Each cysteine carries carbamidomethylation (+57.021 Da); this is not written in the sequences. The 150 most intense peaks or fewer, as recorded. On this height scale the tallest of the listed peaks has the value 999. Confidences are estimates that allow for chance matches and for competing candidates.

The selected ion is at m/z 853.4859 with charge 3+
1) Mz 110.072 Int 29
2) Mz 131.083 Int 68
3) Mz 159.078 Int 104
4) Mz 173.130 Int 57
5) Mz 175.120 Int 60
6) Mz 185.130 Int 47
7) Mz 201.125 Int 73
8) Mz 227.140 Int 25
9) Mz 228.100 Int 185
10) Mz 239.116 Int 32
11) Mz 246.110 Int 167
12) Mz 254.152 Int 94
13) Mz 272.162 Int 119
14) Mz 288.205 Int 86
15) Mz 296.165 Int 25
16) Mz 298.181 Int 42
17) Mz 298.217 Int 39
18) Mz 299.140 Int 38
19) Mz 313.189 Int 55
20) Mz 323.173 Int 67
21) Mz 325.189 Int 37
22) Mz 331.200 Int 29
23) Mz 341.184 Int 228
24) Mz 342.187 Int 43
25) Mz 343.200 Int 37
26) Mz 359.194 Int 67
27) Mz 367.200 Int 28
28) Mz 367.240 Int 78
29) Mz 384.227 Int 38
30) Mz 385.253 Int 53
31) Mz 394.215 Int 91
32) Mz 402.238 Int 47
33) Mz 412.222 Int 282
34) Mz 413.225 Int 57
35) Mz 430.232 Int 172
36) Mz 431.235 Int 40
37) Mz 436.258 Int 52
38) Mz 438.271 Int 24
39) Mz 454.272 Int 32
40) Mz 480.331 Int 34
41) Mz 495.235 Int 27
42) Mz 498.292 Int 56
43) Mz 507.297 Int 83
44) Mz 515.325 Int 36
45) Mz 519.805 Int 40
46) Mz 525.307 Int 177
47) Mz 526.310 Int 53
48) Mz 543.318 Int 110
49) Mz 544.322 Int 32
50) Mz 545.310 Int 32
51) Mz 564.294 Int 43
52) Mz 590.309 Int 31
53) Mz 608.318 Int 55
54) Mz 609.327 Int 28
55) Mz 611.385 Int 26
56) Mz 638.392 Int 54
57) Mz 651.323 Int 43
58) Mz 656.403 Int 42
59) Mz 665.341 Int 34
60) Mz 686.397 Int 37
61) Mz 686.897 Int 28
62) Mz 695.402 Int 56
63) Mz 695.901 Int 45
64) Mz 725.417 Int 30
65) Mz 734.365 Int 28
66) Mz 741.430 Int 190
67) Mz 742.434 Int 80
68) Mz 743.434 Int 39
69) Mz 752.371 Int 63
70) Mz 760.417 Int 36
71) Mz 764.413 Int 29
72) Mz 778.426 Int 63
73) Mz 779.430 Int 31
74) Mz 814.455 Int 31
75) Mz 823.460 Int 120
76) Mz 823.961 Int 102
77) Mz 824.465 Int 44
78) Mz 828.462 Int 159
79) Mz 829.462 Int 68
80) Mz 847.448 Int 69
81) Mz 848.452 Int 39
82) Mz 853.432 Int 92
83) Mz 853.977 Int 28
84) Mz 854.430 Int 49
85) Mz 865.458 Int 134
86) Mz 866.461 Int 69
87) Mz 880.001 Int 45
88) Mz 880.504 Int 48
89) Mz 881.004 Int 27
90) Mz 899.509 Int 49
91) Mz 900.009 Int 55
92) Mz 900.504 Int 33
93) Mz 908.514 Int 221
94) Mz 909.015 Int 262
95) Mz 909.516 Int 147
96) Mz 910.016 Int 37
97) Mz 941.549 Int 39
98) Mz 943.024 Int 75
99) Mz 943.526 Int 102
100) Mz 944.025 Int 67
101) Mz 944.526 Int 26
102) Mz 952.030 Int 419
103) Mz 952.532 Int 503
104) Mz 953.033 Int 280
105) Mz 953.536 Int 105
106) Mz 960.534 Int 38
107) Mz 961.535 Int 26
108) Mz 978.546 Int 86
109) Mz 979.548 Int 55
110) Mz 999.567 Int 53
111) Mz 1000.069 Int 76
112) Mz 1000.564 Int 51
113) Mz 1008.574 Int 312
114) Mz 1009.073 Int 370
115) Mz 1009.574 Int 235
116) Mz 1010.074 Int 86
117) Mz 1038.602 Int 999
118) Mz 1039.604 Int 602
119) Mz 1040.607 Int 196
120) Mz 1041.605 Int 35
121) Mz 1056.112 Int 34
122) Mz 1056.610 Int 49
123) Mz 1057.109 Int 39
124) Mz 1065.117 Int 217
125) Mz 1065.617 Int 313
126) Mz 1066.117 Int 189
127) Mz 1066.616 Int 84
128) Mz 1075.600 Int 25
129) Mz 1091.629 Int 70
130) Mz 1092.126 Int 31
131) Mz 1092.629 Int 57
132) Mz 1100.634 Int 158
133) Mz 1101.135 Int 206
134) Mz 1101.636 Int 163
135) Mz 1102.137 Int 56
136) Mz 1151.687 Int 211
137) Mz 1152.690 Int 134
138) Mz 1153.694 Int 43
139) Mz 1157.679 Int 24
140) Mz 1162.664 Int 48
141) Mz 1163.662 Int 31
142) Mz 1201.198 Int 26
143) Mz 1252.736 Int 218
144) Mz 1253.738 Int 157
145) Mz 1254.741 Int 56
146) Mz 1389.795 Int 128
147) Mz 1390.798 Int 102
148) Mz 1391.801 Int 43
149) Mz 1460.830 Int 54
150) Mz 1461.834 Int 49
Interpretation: SASLALLSGLGQAHTLPLSPVQELR [0.99]
Molecular formula: C113H192N32O35
Monoisotopic mass: 2557.4228 Da
Mass error: +5.1 ppm
Cleavages seen: 20 of 24
From protein: Ras and Rab interactor 1 (RIN1, Q13671)
Protein positions: 583-607
Neutral mass: 2557.436 Da
Order not shown by the fragments: S1-A2, G11-Q12, P20-V21, Q22-E23
What each peak is: y9+ = 1038.602, y9+ M+1 = 1039.604, y18++ M+1 = 952.532, y18++ = 952.030, y19++ M+1 = 1009.073, y20++ M+1 = 1065.617, y19++ = 1008.574, b5-H2O+ = 412.222, y18++ M+2 = 953.033, y17++ M+1 = 909.015, y19++ M+2 = 1009.574, b4-H2O+ = 341.184, y17++ = 908.514, y11+ = 1252.736, y20++ = 1065.117, y10+ = 1151.687, y21++ M+1 = 1101.135, y9+ M+2 = 1040.607, y6+ = 741.430, y20++ M+2 = 1066.117, b3-H2O+ = 228.100, b6-H2O+ = 525.307, b5+ = 430.232, b3+ = 246.110, y21++ M+2 = 1101.636, y7+ = 828.462, y21++ = 1100.634, y11+ M+1 = 1253.738, y17++ M+2 = 909.516, y10+ M+1 = 1152.690, y12+ = 1389.795, y15++ = 823.460, int. ASL = 272.162, b6+ = 543.318, y18++ M+3 = 953.536, b2+ = 159.078, y18-NH3++ = 943.526, y15++ M+1 = 823.961, y12+ M+1 = 1390.798, int. ASL-H2O = 254.152, y19++ M+3 = 1010.074, y2+ = 288.205, y20++ M+3 = 1066.616, y6+ M+1 = 742.434, y19-NH3++ = 1000.069, y18-H2O++ = 943.024, int. SL = 201.125, y21-H2O++ = 1091.629, a2+ = 131.083, y7+ M+1 = 829.462, b4+ = 359.194, y18-NH3++ M+1 = 944.025, y1+ = 175.120, b5-H2O+ M+1 = 413.225, y21-H2O++ M+2 = 1092.629, int. SL-CO = 173.130, y21++ M+3 = 1102.137, y12++ = 695.402, y11+ M+2 = 1254.741, y17-H2O++ M+1 = 900.009, b7-H2O+ = 638.392, y13+ = 1460.830, b6-H2O+ M+1 = 526.310, y19-H2O++ = 999.567, y19-NH3++ M+1 = 1000.564, y20-NH3++ = 1056.610, y13+ M+1 = 1461.834, y17-H2O++ = 899.509, y16++ M+1 = 880.504, a5+ = 402.238, int. LA = 185.130, y12++ M+1 = 695.901, y16++ = 880.001, y15++ M+2 = 824.465, y10+ M+2 = 1153.694, y12+ M+2 = 1391.801, b4-H2O+ M+1 = 342.187, int. PLS = 298.181, b7+ = 656.403, b5+ M+1 = 431.235, y9++ = 519.805, y8+ = 941.549, int. LAL = 298.217, y20-NH3++ M+1 = 1057.109, y6+ M+2 = 743.434, int. PVQ = 325.189, y17++ M+3 = 910.016, y12-H2O++ = 686.397, int. ASLA = 343.200, a6+ = 515.325, y9+ M+3 = 1041.605, y20-H2O++ = 1056.112, y17-H2O++ M+2 = 900.504, b6+ M+1 = 544.322, int. HT = 239.116, y4+ = 545.310, y21-H2O++ M+1 = 1092.126, y15-H2O++ = 814.455, b8-H2O+ = 725.417, imm. H = 110.072, a4+ = 331.200, y12-H2O++ M+1 = 686.897, y16++ M+2 = 881.004, y18-NH3++ M+2 = 944.526

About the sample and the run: Taxonomy: Homo sapiens. Fragmented by HCD.